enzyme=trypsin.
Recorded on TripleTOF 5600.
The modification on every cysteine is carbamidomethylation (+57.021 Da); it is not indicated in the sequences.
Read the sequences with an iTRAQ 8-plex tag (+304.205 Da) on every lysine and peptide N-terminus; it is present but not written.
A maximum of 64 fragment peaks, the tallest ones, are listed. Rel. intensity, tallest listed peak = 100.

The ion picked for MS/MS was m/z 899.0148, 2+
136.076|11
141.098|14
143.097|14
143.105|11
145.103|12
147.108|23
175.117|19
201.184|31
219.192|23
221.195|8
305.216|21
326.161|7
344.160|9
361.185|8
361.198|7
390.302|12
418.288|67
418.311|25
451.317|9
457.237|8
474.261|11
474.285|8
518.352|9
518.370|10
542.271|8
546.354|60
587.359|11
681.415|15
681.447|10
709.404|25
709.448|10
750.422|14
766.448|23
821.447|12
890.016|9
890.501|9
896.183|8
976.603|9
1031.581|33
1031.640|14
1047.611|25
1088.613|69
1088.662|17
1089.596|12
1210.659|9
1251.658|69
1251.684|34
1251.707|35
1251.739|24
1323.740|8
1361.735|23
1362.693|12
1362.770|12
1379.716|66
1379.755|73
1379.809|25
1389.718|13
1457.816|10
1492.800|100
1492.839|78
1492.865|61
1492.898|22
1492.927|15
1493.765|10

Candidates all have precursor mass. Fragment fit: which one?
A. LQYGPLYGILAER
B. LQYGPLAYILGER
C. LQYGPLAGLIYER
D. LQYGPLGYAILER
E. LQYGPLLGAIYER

Which one? B, LQYGPLAYILGER.

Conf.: 0.99
Fragment matches:
mz,ion
175.12,y1
361.19,y3
474.26,y4
587.36,y5
750.42,y6
821.45,y7
1031.58,y9
1088.61,y10
1251.68,y11
1379.72,y12
418.29,b1
546.35,b2
766.45,b4
1047.61,b7
1210.66,b8
1323.74,b9
344.16,y3-17
457.24,y4-17
1361.74,y12-18
1362.69,y12-17
390.30,a1
518.35,a2
681.42,a3
890.02,precursor-18^2
890.50,precursor-17^2
136.08,imm Y